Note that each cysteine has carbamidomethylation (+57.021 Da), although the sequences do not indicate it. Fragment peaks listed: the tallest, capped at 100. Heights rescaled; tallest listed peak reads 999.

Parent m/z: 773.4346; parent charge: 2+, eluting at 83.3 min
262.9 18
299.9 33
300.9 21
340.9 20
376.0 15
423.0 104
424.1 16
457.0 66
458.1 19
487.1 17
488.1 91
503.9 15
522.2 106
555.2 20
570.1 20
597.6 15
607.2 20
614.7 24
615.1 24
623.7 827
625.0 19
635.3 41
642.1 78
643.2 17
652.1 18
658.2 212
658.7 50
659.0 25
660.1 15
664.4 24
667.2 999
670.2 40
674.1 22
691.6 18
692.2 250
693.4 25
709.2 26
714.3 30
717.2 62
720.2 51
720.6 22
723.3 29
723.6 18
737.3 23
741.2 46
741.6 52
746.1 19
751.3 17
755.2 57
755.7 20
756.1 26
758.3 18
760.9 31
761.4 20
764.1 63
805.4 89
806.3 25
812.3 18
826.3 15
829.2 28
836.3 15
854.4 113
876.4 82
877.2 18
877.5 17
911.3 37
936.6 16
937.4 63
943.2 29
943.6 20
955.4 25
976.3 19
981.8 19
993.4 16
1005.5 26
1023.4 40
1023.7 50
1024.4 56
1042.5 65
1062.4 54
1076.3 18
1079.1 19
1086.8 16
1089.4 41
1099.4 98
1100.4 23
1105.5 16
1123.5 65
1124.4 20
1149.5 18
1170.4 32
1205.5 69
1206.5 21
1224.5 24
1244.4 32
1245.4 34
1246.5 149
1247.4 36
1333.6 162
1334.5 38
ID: VISPSGEALGLVTFR (prob. 0.65); VLSPSGEALGLVTFR (prob. 0.30)
Neutral mass: 1544.855 Da
Fragment ions for the leading candidate:
423.0: y3
522.2: y4
635.3: y5
692.2: y6
805.4: y7
876.4: y8
1005.5: y9
1062.4: y10
1246.5: y12
623.7: y12++
1333.6: y13
667.2: y13++
670.2: b7
741.2: b8
854.4: b9
911.3: b10
1024.4: b11
1123.5: b12
1224.5: b13
658.2: y13-H2O++
723.3: b8-H2O
424.1: y3 isotope
693.4: y6 isotope
806.3: y7 isotope
877.2: y8 isotope
1124.4: b12 isotope
1247.4: y12 isotope
1334.5: y13 isotope

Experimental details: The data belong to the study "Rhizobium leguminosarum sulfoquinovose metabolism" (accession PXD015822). Sampled organism(s): Rhizobium cf. leguminosarum. Conditions of this sample: material: whole cell lysate; treatment: sulfoquinovose. The peptides result from digestion with trypsin. For these measurements the instrument was LTQ Orbitrap Elite and fragmentation was done by CID. Fragments were measured at unit resolution, so match them within 0.5 m/z.